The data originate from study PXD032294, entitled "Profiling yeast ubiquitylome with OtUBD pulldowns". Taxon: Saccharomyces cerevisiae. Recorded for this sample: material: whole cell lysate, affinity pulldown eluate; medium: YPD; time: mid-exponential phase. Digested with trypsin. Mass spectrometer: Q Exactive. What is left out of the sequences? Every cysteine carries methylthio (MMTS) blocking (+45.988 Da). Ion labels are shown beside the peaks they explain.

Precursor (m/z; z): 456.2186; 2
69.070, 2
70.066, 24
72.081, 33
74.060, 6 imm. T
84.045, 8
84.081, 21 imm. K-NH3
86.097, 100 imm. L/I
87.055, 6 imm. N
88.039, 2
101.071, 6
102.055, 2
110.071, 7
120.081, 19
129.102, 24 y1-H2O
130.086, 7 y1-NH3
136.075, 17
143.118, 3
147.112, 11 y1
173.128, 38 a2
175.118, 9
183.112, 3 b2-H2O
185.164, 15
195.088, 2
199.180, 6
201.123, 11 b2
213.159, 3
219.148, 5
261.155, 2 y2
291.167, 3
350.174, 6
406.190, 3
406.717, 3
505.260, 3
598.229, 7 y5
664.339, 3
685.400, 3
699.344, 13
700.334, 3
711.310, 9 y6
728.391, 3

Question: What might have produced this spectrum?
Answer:
  SLLSTCNK (confidence 98%)